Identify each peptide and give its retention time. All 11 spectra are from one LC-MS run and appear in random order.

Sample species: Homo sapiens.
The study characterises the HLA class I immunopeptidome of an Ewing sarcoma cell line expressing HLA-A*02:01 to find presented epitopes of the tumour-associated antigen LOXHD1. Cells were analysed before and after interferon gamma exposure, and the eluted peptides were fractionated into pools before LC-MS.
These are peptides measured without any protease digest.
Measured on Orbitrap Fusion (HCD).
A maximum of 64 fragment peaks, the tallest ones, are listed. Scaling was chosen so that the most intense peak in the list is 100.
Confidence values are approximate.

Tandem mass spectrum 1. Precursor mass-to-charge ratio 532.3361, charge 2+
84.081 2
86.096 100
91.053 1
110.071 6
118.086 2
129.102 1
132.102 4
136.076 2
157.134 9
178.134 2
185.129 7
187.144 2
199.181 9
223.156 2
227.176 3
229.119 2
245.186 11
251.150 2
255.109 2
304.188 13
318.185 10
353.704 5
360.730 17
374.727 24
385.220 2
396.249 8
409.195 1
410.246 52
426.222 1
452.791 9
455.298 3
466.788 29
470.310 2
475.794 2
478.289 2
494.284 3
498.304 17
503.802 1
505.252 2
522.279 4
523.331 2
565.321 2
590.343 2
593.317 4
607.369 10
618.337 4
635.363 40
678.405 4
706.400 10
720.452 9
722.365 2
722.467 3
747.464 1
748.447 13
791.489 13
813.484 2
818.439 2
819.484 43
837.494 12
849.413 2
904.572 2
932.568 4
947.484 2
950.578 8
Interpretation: ILDRHLAIL
ID confidence: secure, 99%
Also possible: none
Peak annotations:
84.081 2 none
86.096 100 immonium L/I
91.053 1 none
110.071 6 immonium H
118.086 2 none
129.102 1 none
132.102 4 y1
136.076 2 none
157.134 9 internal-LA-CO
178.134 2 none
185.129 7 internal-LA
187.144 2 none
199.181 9 a2
223.156 2 internal-HL-CO
227.176 3 b2
229.119 2 internal-LD
245.186 11 y2
251.150 2 internal-HL
255.109 2 none
304.188 13 none
318.185 10 b5++
353.704 5 none
360.730 17 none
374.727 24 b6++
385.220 2 internal-LDR
396.249 8 none
409.195 1 internal-DRH
410.246 52 b7++
426.222 1 none
452.791 9 none
455.298 3 none
466.788 29 b8++
470.310 2 a4
475.794 2 y8++
478.289 2 internal-RHLA
494.284 3 none
498.304 17 b4
503.802 1 none
505.252 2 none
522.279 4 internal-LDRH
523.331 2 p-H2O++
565.321 2 none
590.343 2 none
593.317 4 none
607.369 10 a5
618.337 4 b5-NH3
635.363 40 b5
678.405 4 none
706.400 10 none
720.452 9 a6
722.365 2 none
722.467 3 y6
747.464 1 none
748.447 13 b6
791.489 13 a7
813.484 2 none
818.439 2 none
819.484 43 b7
837.494 12 y7
849.413 2 none
904.572 2 a8
932.568 4 b8
947.484 2 none
950.578 8 y8
RT (min): 63.9

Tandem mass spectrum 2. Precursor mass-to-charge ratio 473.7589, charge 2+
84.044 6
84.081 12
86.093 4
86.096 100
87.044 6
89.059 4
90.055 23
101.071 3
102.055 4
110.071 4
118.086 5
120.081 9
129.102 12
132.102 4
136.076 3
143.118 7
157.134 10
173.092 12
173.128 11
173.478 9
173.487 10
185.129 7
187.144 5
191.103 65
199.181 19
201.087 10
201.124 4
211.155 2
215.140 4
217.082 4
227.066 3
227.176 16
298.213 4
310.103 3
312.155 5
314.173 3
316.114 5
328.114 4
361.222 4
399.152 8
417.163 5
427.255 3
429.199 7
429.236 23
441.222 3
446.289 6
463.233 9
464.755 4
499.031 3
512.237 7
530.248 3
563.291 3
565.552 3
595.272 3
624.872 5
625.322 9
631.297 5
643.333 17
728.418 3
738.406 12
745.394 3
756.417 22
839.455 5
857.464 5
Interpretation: ILAEDTITA
ID confidence: secure, 99%
Also possible: none
Peak annotations:
84.044 6 immonium E-H2O
84.081 12 none
86.093 4 none
86.096 100 immonium L/I
87.044 6 none
89.059 4 none
90.055 23 y1
101.071 3 none
102.055 4 immonium E
110.071 4 none
118.086 5 none
120.081 9 none
129.102 12 none
132.102 4 none
136.076 3 none
143.118 7 none
157.134 10 internal-LA-CO
173.092 12 y2-H2O
173.128 11 none
173.478 9 none
173.487 10 none
185.129 7 internal-LA
187.144 5 internal-TI-CO
191.103 65 y2
199.181 19 a2
201.087 10 internal-AE
201.124 4 none
211.155 2 none
215.140 4 internal-TI
217.082 4 internal-DT
227.066 3 none
227.176 16 b2
298.213 4 b3
310.103 3 none
312.155 5 none
314.173 3 internal-LAE
316.114 5 internal-AED
328.114 4 none
361.222 4 none
399.152 8 none
417.163 5 internal-AEDT
427.255 3 b4
429.199 7 internal-LAED
429.236 23 none
441.222 3 none
446.289 6 none
463.233 9 none
464.755 4 p-H2O++
499.031 3 none
512.237 7 none
530.248 3 none
563.291 3 none
565.552 3 none
595.272 3 none
624.872 5 none
625.322 9 b6-H2O
631.297 5 y6-H2O
643.333 17 b6
728.418 3 a7
738.406 12 b7-H2O
745.394 3 none
756.417 22 b7
839.455 5 b8-H2O
857.464 5 b8
RT (min): 62.2

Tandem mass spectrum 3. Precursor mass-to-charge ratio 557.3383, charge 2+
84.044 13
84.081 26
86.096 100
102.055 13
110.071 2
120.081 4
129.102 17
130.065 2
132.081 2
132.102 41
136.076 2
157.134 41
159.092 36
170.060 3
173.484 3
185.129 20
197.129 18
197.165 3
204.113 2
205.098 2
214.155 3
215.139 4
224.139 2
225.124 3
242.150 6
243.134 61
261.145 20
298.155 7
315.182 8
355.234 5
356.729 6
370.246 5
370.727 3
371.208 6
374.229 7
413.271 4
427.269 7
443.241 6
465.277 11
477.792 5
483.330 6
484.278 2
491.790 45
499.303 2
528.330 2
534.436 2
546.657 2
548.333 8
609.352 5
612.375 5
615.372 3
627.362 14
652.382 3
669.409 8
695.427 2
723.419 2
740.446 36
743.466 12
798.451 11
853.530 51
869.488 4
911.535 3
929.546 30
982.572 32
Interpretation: ALWKQLLEL
ID confidence: secure, 99%
Also possible: none
Peak annotations:
84.044 13 immonium E-H2O
84.081 26 immonium K-NH3
86.096 100 immonium L/I
102.055 13 immonium E
110.071 2 none
120.081 4 none
129.102 17 none
130.065 2 none
132.081 2 none
132.102 41 y1
136.076 2 none
157.134 41 a2
159.092 36 immonium W
170.060 3 none
173.484 3 none
185.129 20 b2
197.129 18 none
197.165 3 none
204.113 2 none
205.098 2 none
214.155 3 internal-QL-CO
215.139 4 none
224.139 2 none
225.124 3 none
242.150 6 internal-QL
243.134 61 y2-H2O
261.145 20 y2
298.155 7 none
315.182 8 internal-WK
355.234 5 internal-QLL
356.729 6 none
370.246 5 internal-KQL
370.727 3 b6++
371.208 6 b3
374.229 7 y3
413.271 4 none
427.269 7 b7++
443.241 6 internal-WKQ
465.277 11 y7++
477.792 5 none
483.330 6 internal-KQLL
484.278 2 internal-QLLE
491.790 45 b8++
499.303 2 b4
528.330 2 none
534.436 2 none
546.657 2 none
548.333 8 p-H2O++
609.352 5 b5-H2O
612.375 5 none
615.372 3 y5
627.362 14 b5
652.382 3 none
669.409 8 none
695.427 2 none
723.419 2 b6-NH3
740.446 36 b6
743.466 12 y6
798.451 11 none
853.530 51 b7
869.488 4 none
911.535 3 y7-H2O
929.546 30 y7
982.572 32 b8
RT (min): 97.5

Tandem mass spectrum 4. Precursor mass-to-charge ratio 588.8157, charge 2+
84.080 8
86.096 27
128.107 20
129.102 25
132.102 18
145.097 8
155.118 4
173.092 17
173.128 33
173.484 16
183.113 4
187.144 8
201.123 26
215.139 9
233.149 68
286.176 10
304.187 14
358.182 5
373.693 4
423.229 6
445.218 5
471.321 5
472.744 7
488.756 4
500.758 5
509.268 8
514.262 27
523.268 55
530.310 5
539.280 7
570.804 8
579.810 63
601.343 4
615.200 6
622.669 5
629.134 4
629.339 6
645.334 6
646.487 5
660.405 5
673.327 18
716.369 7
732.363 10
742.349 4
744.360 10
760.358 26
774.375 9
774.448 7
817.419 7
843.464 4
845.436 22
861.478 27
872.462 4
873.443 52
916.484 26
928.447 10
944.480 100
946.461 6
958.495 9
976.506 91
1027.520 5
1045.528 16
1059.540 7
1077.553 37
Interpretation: VTDSNRSIATL
ID confidence: secure, 99%
Also possible: none
Peak annotations:
84.080 8 none
86.096 27 immonium L/I
128.107 20 none
129.102 25 none
132.102 18 y1
145.097 8 internal-AT-CO
155.118 4 none
173.092 17 internal-AT
173.128 33 a2
173.484 16 none
183.113 4 b2-H2O
187.144 8 none
201.123 26 b2
215.139 9 y2-H2O
233.149 68 y2
286.176 10 y3-H2O
304.187 14 y3
358.182 5 internal-SNR
373.693 4 none
423.229 6 none
445.218 5 internal-SNRS
471.321 5 none
472.744 7 b9++
488.756 4 y9++
500.758 5 none
509.268 8 none
514.262 27 b10-H2O++
523.268 55 b10++
530.310 5 none
539.280 7 y10++
570.804 8 none
579.810 63 p-H2O++
601.343 4 none
615.200 6 none
622.669 5 none
629.134 4 none
629.339 6 none
645.334 6 a6
646.487 5 none
660.405 5 y6
673.327 18 b6
716.369 7 none
732.363 10 a7
742.349 4 b7-H2O
744.360 10 none
760.358 26 b7
774.375 9 none
774.448 7 y7
817.419 7 none
843.464 4 y8-H2O
845.436 22 none
861.478 27 y8
872.462 4 none
873.443 52 b8
916.484 26 a9
928.447 10 none
944.480 100 b9
946.461 6 none
958.495 9 y9-H2O
976.506 91 y9
1027.520 5 b10-H2O
1045.528 16 b10
1059.540 7 y10-H2O
1077.553 37 y10
RT (min): 42.5

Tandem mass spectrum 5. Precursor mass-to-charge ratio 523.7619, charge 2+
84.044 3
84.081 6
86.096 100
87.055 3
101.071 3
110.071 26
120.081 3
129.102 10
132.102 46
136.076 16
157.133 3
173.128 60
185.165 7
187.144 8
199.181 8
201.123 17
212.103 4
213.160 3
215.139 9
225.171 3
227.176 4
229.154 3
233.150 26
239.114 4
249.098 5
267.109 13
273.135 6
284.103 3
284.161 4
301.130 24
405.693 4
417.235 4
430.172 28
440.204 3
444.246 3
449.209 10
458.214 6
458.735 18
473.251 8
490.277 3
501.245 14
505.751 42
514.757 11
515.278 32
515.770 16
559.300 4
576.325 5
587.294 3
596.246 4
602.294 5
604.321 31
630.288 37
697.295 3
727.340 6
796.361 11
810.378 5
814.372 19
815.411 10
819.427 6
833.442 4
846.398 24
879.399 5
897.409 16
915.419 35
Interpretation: SIYHEPSTI
ID confidence: secure, 99%
Also possible: none
Peak annotations:
84.044 3 immonium E-H2O
84.081 6 none
86.096 100 immonium L/I
87.055 3 none
101.071 3 none
110.071 26 immonium H
120.081 3 none
129.102 10 none
132.102 46 y1
136.076 16 immonium Y
157.133 3 none
173.128 60 a2
185.165 7 none
187.144 8 none
199.181 8 none
201.123 17 b2
212.103 4 none
213.160 3 none
215.139 9 y2-H2O
225.171 3 none
227.176 4 none
229.154 3 none
233.150 26 y2
239.114 4 internal-HE-CO
249.098 5 internal-HE-H2O
267.109 13 internal-HE
273.135 6 internal-YH-CO
284.103 3 none
284.161 4 none
301.130 24 internal-YH
405.693 4 none
417.235 4 y4
430.172 28 internal-YHE
440.204 3 none
444.246 3 none
449.209 10 b8-H2O++
458.214 6 b8++
458.735 18 none
473.251 8 a4
490.277 3 none
501.245 14 b4
505.751 42 none
514.757 11 p-H2O++
515.278 32 none
515.770 16 none
559.300 4 none
576.325 5 none
587.294 3 none
596.246 4 none
602.294 5 a5
604.321 31 none
630.288 37 b5
697.295 3 none
727.340 6 b6
796.361 11 b7-H2O
810.378 5 none
814.372 19 b7
815.411 10 none
819.427 6 none
833.442 4 none
846.398 24 y7
879.399 5 none
897.409 16 b8-H2O
915.419 35 b8
Looks chimeric with: RLYGNPNTL [z=2] - y4 (444.25), b4 (490.28), b5 (604.32), b7 (815.41)
RT (min): 44.6

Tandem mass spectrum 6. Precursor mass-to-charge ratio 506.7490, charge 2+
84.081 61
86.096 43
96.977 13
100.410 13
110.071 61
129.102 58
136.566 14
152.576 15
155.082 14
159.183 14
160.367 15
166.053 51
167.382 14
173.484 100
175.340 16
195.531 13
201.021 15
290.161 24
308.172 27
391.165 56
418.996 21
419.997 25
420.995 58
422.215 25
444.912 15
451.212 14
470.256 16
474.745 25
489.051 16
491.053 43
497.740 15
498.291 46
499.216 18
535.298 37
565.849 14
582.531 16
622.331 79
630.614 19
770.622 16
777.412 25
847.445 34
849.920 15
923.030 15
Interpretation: GLHNISPQM(ox)
ID confidence: secure, 99%
Also possible: none
Peak annotations:
84.081 61 none
86.096 43 immonium L/I
96.977 13 none
100.410 13 none
110.071 61 immonium H
129.102 58 none
136.566 14 none
152.576 15 none
155.082 14 none
159.183 14 none
160.367 15 none
166.053 51 y1
167.382 14 none
173.484 100 none
175.340 16 none
195.531 13 none
201.021 15 none
290.161 24 b3-H2O
308.172 27 b3
391.165 56 y3
418.996 21 none
419.997 25 none
420.995 58 none
422.215 25 b4
444.912 15 none
451.212 14 none
470.256 16 none
474.745 25 p-CH4SO++
489.051 16 none
491.053 43 none
497.740 15 p-H2O++
498.291 46 none
499.216 18 none
535.298 37 b5
565.849 14 none
582.531 16 none
622.331 79 b6
630.614 19 none
770.622 16 none
777.412 25 none
847.445 34 b8
849.920 15 none
923.030 15 none
RT (min): 30.0

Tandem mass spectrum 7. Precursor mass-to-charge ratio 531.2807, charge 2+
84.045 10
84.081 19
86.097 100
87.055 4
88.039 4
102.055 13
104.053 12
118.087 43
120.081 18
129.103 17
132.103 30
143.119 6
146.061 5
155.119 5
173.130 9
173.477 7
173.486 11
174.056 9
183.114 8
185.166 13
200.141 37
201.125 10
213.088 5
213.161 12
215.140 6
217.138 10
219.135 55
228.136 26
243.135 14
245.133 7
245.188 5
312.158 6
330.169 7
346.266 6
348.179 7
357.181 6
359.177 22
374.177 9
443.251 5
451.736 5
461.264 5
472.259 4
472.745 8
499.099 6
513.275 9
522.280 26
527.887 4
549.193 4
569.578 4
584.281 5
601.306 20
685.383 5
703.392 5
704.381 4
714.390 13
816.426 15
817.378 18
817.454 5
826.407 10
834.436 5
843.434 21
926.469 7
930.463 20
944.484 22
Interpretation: NLMLELETV
ID confidence: secure, 99%
Also possible: none
Peak annotations:
84.045 10 immonium E-H2O
84.081 19 none
86.097 100 immonium L/I
87.055 4 a1
88.039 4 none
102.055 13 immonium E
104.053 12 immonium M
118.087 43 y1
120.081 18 none
129.103 17 none
132.103 30 none
143.119 6 none
146.061 5 none
155.119 5 none
173.130 9 none
173.477 7 none
173.486 11 none
174.056 9 none
183.114 8 none
185.166 13 none
200.141 37 a2
201.125 10 y2-H2O
213.088 5 none
213.161 12 none
215.140 6 internal-LE-CO
217.138 10 internal-LM-CO
219.135 55 y2
228.136 26 b2
243.135 14 internal-LE
245.133 7 internal-LM
245.188 5 none
312.158 6 none
330.169 7 y3-H2O
346.266 6 none
348.179 7 y3
357.181 6 none
359.177 22 b3
374.177 9 internal-MLE
443.251 5 y4-H2O
451.736 5 none
461.264 5 y4
472.259 4 b4
472.745 8 none
499.099 6 none
513.275 9 none
522.280 26 p-H2O++
527.887 4 none
549.193 4 none
569.578 4 none
584.281 5 b5-NH3
601.306 20 b5
685.383 5 y6-H2O
703.392 5 y6
704.381 4 none
714.390 13 b6
816.426 15 y7-H2O
817.378 18 none
817.454 5 none
826.407 10 b7-NH3
834.436 5 y7
843.434 21 b7
926.469 7 b8-H2O
930.463 20 none
944.484 22 b8
RT (min): 100.2

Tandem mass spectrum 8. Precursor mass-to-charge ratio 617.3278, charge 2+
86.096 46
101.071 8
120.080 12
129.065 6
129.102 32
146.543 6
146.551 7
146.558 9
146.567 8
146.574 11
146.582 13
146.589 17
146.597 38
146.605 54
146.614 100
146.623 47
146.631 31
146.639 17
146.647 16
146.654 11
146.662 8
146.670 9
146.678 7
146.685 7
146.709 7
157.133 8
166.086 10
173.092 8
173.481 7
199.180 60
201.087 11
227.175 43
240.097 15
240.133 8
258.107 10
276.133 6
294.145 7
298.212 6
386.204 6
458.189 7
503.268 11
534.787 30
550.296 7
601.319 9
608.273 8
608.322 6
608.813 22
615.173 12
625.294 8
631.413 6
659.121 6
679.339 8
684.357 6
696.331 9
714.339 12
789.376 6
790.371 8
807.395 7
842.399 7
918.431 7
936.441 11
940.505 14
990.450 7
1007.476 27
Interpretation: LLAEQEKQQF
ID confidence: secure, 99%
Also possible: none
Peak annotations:
86.096 46 immonium L/I
101.071 8 immonium Q
120.080 12 immonium F
129.065 6 none
129.102 32 none
146.543 6 none
146.551 7 none
146.558 9 none
146.567 8 none
146.574 11 none
146.582 13 none
146.589 17 none
146.597 38 none
146.605 54 none
146.614 100 none
146.623 47 none
146.631 31 none
146.639 17 none
146.647 16 none
146.654 11 none
146.662 8 none
146.670 9 none
146.678 7 none
146.685 7 none
146.709 7 none
157.133 8 none
166.086 10 y1
173.092 8 none
173.481 7 none
199.180 60 a2
201.087 11 none
227.175 43 b2
240.097 15 none
240.133 8 none
258.107 10 none
276.133 6 y2-H2O
294.145 7 y2
298.212 6 b3
386.204 6 internal-QEK
458.189 7 internal-AEQE
503.268 11 none
534.787 30 b9++
550.296 7 y4
601.319 9 none
608.273 8 none
608.322 6 p-H2O++
608.813 22 p-NH3++
615.173 12 none
625.294 8 none
631.413 6 none
659.121 6 none
679.339 8 y5
684.357 6 b6
696.331 9 none
714.339 12 none
789.376 6 none
790.371 8 y6-NH3
807.395 7 y6
842.399 7 none
918.431 7 y7-H2O
936.441 11 y7
940.505 14 b8
990.450 7 y8-NH3
1007.476 27 y8
RT (min): 44.1

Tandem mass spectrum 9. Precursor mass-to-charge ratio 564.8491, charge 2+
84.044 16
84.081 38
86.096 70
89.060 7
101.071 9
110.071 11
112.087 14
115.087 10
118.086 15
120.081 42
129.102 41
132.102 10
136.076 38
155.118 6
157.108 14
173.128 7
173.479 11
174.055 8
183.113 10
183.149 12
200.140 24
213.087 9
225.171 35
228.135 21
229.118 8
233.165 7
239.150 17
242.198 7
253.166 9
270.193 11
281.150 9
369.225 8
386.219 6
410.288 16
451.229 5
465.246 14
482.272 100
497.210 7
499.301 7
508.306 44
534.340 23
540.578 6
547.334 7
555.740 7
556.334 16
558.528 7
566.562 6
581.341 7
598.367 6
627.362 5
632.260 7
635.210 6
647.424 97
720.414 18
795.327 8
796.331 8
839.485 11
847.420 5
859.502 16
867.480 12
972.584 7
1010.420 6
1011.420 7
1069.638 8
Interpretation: RLPDVRFLI
ID confidence: secure, 99%
Also possible: none
Peak annotations:
84.044 16 none
84.081 38 none
86.096 70 immonium L/I
89.060 7 none
101.071 9 none
110.071 11 none
112.087 14 immonium R-NH3
115.087 10 none
118.086 15 none
120.081 42 immonium F
129.102 41 none
132.102 10 y1
136.076 38 none
155.118 6 none
157.108 14 none
173.128 7 none
173.479 11 none
174.055 8 none
183.113 10 none
183.149 12 none
200.140 24 none
213.087 9 internal-PD
225.171 35 none
228.135 21 none
229.118 8 none
233.165 7 none
239.150 17 none
242.198 7 a2
253.166 9 b2-NH3
270.193 11 b2
281.150 9 none
369.225 8 b6++
386.219 6 none
410.288 16 none
451.229 5 none
465.246 14 b4-NH3
482.272 100 b4
497.210 7 none
499.301 7 b8++
508.306 44 none
534.340 23 none
540.578 6 none
547.334 7 none
555.740 7 none
556.334 16 p-NH3++
558.528 7 none
566.562 6 none
581.341 7 b5
598.367 6 none
627.362 5 none
632.260 7 none
635.210 6 none
647.424 97 y5
720.414 18 b6-NH3
795.327 8 none
796.331 8 none
839.485 11 none
847.420 5 none
859.502 16 y7
867.480 12 b7-NH3
972.584 7 y8
1010.420 6 none
1011.420 7 none
1069.638 8 none
RT (min): 81.2

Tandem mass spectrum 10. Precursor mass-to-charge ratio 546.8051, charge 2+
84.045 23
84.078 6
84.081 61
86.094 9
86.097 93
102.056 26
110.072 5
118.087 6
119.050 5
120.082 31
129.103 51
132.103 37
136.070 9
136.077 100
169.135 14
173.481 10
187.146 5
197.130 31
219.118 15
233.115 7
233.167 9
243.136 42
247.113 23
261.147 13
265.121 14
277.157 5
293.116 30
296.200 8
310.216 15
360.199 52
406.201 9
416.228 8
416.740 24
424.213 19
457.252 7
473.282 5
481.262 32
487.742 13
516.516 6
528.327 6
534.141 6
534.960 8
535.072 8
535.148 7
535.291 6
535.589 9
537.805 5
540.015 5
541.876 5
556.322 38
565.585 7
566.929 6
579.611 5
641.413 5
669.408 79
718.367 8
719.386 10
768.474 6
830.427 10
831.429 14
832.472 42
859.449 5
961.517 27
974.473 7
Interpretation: M(ox)VLPVIYEL
ID confidence: secure, 99%
Also possible: none
Peak annotations:
84.045 23 immonium E-H2O
84.078 6 none
84.081 61 none
86.094 9 none
86.097 93 immonium L/I
102.056 26 immonium E
110.072 5 none
118.087 6 none
119.050 5 none
120.082 31 none
129.103 51 none
132.103 37 y1
136.070 9 none
136.077 100 immonium Y
169.135 14 internal-PV-CO
173.481 10 none
187.146 5 none
197.130 31 internal-PV
219.118 15 a2
233.115 7 none
233.167 9 none
243.136 42 y2-H2O
247.113 23 b2
261.147 13 y2
265.121 14 internal-YE-CO
277.157 5 internal-IY
293.116 30 internal-YE
296.200 8 b3-CH4SO
310.216 15 internal-VLP
360.199 52 b3
406.201 9 y3-H2O
416.228 8 none
416.740 24 none
424.213 19 y3
457.252 7 b4
473.282 5 internal-PVIY
481.262 32 none
487.742 13 none
516.516 6 none
528.327 6 a5
534.141 6 none
534.960 8 none
535.072 8 none
535.148 7 none
535.291 6 none
535.589 9 none
537.805 5 p-H2O++
540.015 5 none
541.876 5 none
556.322 38 b5
565.585 7 none
566.929 6 none
579.611 5 none
641.413 5 a6
669.408 79 b6
718.367 8 none
719.386 10 none
768.474 6 b7-CH4SO
830.427 10 none
831.429 14 none
832.472 42 b7
859.449 5 none
961.517 27 b8
974.473 7 none
RT (min): 105.4

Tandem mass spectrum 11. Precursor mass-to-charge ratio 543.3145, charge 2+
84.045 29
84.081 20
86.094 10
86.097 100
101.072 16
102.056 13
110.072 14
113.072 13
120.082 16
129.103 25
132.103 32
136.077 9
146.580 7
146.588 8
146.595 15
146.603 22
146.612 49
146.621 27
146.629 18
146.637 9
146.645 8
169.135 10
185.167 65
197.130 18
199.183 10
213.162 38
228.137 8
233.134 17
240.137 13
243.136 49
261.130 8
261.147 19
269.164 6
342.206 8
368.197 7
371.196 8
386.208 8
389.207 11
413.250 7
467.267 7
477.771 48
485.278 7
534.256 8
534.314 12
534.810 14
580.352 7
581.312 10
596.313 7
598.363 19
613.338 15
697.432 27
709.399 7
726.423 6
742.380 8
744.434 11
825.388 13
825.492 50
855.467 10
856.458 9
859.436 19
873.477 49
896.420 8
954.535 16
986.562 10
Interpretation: VLEKQVQEL
ID confidence: secure, 99%
Also possible: none
Peak annotations:
84.045 29 immonium E-H2O
84.081 20 immonium K-NH3
86.094 10 none
86.097 100 immonium L/I
101.072 16 immonium Q
102.056 13 immonium E
110.072 14 none
113.072 13 none
120.082 16 none
129.103 25 none
132.103 32 y1
136.077 9 none
146.580 7 none
146.588 8 none
146.595 15 none
146.603 22 none
146.612 49 none
146.621 27 none
146.629 18 none
146.637 9 none
146.645 8 none
169.135 10 none
185.167 65 a2
197.130 18 none
199.183 10 none
213.162 38 b2
228.137 8 internal-QV
233.134 17 none
240.137 13 none
243.136 49 y2-H2O
261.130 8 none
261.147 19 y2
269.164 6 none
342.206 8 b3
368.197 7 internal-EKQ-H2O
371.196 8 y3-H2O
386.208 8 internal-EKQ
389.207 11 y3
413.250 7 b7++
467.267 7 none
477.771 48 b8++
485.278 7 internal-EKQV
534.256 8 none
534.314 12 p-H2O++
534.810 14 p-NH3++
580.352 7 b5-H2O
581.312 10 none
596.313 7 none
598.363 19 b5
613.338 15 none
697.432 27 b6
709.399 7 none
726.423 6 y6-H2O
742.380 8 none
744.434 11 y6
825.388 13 none
825.492 50 b7
855.467 10 y7-H2O
856.458 9 y7-NH3
859.436 19 none
873.477 49 y7
896.420 8 none
954.535 16 b8
986.562 10 y8
RT (min): 44.8